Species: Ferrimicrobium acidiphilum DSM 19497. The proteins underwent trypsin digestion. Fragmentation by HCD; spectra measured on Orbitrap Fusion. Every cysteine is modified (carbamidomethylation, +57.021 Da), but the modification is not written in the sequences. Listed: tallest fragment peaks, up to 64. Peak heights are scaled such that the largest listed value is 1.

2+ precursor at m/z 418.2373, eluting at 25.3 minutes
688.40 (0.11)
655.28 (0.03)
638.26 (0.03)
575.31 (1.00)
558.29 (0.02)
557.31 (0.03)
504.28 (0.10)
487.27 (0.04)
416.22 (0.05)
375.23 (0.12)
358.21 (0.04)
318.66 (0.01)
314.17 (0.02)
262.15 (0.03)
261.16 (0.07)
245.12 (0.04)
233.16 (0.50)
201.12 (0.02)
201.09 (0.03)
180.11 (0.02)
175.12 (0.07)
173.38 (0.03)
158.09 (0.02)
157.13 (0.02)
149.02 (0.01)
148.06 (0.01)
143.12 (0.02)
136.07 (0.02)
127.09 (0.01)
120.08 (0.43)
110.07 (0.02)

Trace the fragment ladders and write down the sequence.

The neutral mass of the precursor (m/z 418.2373, 2+) is 834.460 Da.

y ladder from the C-terminus, baseline water + proton = 19.018:
y1 175.12: +156.10 = R
y2 262.15: +87.03 = S
y3 375.23: +113.08 = L/I
y4 504.28: +129.05 = E
y5 575.31: +71.03 = A
y6 688.40: +113.09 = L/I
The last y ion falls 147.07 short of MH+, which corresponds to F

The sequence assigned to this spectrum is FIAELSR, and its computed mass is 834.460 Da. The steps do not tell L from I, so the letters chosen there are not shown by the ladders.

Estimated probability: 99%
Identified fragments: y1 (175.12); y2 (262.15); y3 (375.23); y4 (504.28); y5 (575.31); y6 (688.40); b2 (261.16); y1-NH3 (158.09); y2-NH3 (245.12); y3-NH3 (358.21); y5-H2O (557.31); y5-NH3 (558.29); a2 (233.16); int AE (201.09); int LS (201.12); int IAE (314.17); imm. F (120.08)